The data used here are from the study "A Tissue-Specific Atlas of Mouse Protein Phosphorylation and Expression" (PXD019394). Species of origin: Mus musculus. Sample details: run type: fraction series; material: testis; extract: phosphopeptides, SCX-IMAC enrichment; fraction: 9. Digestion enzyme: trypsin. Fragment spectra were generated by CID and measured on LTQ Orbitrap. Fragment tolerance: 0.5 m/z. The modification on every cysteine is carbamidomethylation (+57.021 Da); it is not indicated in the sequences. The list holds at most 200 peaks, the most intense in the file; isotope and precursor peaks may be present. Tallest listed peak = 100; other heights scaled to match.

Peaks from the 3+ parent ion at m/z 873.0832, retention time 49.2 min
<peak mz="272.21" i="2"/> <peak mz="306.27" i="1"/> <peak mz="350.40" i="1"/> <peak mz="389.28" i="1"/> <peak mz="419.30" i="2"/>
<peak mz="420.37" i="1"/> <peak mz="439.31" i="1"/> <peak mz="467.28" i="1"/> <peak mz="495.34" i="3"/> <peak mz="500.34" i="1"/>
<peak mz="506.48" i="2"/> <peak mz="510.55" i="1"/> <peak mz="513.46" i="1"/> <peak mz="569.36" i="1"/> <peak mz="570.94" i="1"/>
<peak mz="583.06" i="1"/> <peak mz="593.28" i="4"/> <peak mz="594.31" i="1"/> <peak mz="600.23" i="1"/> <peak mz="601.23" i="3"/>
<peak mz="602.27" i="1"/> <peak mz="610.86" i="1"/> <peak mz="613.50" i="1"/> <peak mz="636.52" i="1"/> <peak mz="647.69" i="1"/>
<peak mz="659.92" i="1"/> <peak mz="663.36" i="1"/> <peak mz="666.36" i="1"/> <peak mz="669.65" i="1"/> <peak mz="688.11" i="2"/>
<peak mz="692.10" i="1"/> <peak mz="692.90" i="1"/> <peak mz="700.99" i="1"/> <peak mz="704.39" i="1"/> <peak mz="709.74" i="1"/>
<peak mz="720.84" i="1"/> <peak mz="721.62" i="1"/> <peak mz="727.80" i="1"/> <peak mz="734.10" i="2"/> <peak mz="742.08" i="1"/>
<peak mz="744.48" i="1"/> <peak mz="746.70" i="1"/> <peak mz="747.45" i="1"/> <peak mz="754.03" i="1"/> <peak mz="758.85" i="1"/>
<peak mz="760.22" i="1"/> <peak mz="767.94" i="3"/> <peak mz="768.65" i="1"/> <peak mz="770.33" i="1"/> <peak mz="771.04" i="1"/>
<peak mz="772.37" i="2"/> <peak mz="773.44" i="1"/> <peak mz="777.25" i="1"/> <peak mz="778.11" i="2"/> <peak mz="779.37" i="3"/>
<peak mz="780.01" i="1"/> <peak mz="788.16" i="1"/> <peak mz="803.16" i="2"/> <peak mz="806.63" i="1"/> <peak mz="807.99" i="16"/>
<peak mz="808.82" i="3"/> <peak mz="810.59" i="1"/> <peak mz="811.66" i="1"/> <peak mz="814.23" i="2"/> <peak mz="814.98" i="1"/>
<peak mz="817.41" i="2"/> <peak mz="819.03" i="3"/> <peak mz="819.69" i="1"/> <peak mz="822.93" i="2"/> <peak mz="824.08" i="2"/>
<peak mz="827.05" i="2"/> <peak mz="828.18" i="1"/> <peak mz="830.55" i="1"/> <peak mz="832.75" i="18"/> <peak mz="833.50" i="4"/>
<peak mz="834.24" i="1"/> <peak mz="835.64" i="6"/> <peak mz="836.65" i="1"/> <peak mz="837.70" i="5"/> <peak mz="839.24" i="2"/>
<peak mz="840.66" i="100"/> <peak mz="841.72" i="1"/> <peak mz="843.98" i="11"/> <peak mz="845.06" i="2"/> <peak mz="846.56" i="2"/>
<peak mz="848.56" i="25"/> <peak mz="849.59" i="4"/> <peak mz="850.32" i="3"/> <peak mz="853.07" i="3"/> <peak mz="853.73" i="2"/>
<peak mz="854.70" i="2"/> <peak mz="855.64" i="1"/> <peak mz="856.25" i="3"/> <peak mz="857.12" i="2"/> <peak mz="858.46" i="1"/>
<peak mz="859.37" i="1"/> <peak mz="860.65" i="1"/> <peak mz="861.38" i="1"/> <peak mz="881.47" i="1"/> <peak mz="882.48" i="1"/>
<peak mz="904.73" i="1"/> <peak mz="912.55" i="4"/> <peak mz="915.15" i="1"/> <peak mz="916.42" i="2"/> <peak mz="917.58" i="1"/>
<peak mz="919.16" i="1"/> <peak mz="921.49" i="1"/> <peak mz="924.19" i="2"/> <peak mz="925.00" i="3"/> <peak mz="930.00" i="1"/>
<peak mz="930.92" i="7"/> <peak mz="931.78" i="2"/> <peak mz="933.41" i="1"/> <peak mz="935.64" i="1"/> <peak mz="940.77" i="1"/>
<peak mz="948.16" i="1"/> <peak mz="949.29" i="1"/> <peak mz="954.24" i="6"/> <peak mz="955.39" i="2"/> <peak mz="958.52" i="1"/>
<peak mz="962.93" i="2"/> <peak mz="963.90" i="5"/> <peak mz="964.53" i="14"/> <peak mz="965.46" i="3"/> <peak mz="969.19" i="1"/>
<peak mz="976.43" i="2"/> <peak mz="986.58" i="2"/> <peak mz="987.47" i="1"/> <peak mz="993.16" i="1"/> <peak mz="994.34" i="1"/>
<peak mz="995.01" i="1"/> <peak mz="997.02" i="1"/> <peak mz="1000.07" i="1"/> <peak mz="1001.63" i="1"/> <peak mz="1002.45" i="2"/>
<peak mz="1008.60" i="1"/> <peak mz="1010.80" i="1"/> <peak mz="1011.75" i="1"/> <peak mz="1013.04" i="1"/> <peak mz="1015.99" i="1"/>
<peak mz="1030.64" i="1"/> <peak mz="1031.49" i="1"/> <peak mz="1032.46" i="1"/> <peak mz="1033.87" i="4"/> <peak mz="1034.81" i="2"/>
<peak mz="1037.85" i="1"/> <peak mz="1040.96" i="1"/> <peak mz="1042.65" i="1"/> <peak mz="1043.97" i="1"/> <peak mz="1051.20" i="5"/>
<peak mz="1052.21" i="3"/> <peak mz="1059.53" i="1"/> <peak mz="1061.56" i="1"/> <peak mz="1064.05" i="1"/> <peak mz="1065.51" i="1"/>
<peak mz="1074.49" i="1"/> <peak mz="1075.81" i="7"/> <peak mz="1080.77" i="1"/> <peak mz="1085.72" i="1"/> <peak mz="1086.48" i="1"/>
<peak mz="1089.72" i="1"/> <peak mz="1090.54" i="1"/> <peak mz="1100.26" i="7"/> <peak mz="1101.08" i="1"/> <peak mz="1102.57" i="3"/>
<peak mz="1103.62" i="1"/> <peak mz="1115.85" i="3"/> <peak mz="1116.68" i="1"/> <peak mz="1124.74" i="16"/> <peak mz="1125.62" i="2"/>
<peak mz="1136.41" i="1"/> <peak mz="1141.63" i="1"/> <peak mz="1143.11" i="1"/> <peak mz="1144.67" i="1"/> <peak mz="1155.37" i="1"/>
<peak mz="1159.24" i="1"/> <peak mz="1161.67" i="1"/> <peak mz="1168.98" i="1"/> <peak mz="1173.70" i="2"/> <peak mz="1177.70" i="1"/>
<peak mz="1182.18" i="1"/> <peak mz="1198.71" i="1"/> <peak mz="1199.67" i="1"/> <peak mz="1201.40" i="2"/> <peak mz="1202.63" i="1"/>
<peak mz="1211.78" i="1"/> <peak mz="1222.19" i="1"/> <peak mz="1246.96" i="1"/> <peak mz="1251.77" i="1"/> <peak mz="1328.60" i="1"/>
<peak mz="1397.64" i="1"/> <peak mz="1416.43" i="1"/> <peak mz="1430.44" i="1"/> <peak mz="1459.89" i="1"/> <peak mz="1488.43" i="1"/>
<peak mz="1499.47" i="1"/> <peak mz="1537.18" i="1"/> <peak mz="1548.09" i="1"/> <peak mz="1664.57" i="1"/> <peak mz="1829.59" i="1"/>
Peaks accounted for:
- 593.28: y5
- 954.24: y8 +PPS[Phospho]
- 1100.26: y20++
- 601.23: b12++
- 767.94: b15++ +PVH
- 832.75: b16++ +E
- 495.34: y5-H3PO4
- 839.24: y7-H2O
- 856.25: y8-H3PO4
- 843.98: y16-H3PO4++
- 1002.45: y19-H3PO4++
- 1051.20: y20-H3PO4++
- 963.90: b19-H3PO4++
- 1124.74: b22-H3PO4++
- 1102.57: a11
- 840.66: parent-H3PO4+++
- 594.31: y5 13C
- 857.12: y8-H3PO4 13C
- 955.39: y8 13C
Assignment: LPAHPFLGPLSAPVHEPPS[Phospho]PGS[Phospho]PR
Estimated confidence: 99%
Mods: phosphorylation on S19 and phosphorylation on S22
Formula: C114H175N31O36P2
Monoisotopic mass: 2616.2291 Da
Precursor error: -0.5 ppm
Bonds covered: 5 of 23
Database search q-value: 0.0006
Source protein: Proto-oncogene FRAT1 (Frat1, P70339)
Organism: Mus musculus
Residues the ladder does not order: L1-H4, P5-A12, P13-H15, P17-S19, P20-R24